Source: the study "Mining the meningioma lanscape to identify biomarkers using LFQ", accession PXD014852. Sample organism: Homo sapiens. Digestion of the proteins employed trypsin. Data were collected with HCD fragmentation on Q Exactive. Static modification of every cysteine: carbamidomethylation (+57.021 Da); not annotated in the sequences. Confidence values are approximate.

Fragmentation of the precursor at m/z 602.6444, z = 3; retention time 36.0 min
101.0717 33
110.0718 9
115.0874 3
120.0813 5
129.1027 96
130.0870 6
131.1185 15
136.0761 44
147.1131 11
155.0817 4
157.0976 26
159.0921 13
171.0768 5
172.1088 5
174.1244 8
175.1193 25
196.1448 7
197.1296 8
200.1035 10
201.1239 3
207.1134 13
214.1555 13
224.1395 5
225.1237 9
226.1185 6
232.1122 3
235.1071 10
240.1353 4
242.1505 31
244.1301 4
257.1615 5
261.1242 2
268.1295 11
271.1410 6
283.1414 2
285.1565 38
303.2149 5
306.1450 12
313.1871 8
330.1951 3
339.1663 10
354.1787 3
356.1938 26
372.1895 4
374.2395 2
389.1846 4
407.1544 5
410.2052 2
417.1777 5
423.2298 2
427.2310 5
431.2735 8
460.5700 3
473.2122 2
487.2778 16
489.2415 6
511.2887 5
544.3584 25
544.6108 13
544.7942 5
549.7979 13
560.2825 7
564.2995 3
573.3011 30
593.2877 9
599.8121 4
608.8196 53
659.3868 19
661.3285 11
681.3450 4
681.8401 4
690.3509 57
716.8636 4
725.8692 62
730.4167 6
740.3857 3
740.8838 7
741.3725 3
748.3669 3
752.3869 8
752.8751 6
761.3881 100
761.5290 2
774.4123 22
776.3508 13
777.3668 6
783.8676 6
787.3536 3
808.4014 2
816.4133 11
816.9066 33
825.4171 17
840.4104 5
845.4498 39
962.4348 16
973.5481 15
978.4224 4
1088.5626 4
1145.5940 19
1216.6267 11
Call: (+43.01)-LQAAYAGDKADDIQKR
Probability correct: 0.80
Ions assigned: imm Q 101.07 | a1 129.10 | imm Y 136.08 | b1 157.10 | int. QA-CO 172.11 | y1 175.12 | int. QA 200.10 | int. AY-CO 207.11 | int. IQ-CO 214.16 | int. AY 235.11 | int. IQ 242.15 | int. DK 244.13 | a2 257.16 | b2-NH3 268.13 | int. QAA 271.14 | b2 285.16 | y2 303.21 | int. AAY 306.15 | y5^2 330.20 | b3-NH3 339.17 | b3 356.19 | int. AGDK 372.19 | int. YAGD 407.15 | b4-NH3 410.21 | y7^2 423.23 | b4 427.23 | y3 431.27 | y8^2 487.28 | y4 544.36 | y9^2 544.79 | y10-H2O^2 564.30 | y10^2 573.30 | y11-H2O^2 599.81 | y11^2 608.82 | y5 659.39 | b6 661.33 | y12-H2O^2 681.35 | y12-NH3^2 681.84 | y12^2 690.35 | y13-H2O^2 716.86 | y13^2 725.87 | y14-H2O^2 752.39 | y14-NH3^2 752.88 | y14^2 761.39 | y6 774.41 | b15^2 816.41 | y15-NH3^2 816.91 | y15^2 825.42 | y7 845.45 | y8 973.55 | y9 1088.56 | y10 1145.59 | y11 1216.63